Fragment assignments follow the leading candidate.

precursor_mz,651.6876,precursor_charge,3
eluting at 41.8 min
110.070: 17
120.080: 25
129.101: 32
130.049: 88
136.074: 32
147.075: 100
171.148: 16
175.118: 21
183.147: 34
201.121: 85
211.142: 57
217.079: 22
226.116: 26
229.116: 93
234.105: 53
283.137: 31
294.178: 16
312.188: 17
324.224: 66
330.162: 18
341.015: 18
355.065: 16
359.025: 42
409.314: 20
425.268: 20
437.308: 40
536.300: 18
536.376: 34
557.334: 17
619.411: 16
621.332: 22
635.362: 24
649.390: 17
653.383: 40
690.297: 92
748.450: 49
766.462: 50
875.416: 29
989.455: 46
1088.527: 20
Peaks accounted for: 147.075 (y1+); 234.105 (y2+); 690.297 (y7+); 875.416 (y9+); 989.455 (y10+); 1088.527 (y11+); 229.116 (b2+); 330.162 (b3+); 653.383 (b6+); 766.462 (b7+); 130.049 (y1-NH3+); 217.079 (y2-NH3+); 748.450 (b7-H2O+); 201.121 (a2+); 183.147 (PL-CO internal); 211.142 (PL internal); 226.116 (PQ internal); 283.137 (PQG internal); 294.178 (TPL-H2O internal); 312.188 (TPL internal); 324.224 (PLL internal); 425.268 (TPLL internal); 437.308 (PLLL internal); 536.376 (PLLLV internal)
Candidate: VETPLLLVVNGKPQGSSSQ - very strong
Modified residues: none | Elemental formula: C85H145N23O29 | Precursor mass error: -8.6 ppm | Bond coverage: 10 of 18 | Protein's organism: Homo sapiens | Observed mass: 1952.041 Da | Residues whose order the peaks leave open: V1-E2, P4-L6, G11-K12, P13-S17

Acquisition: Sample source (organism): Homo sapiens. For these spectra the fragmentation method was HCD.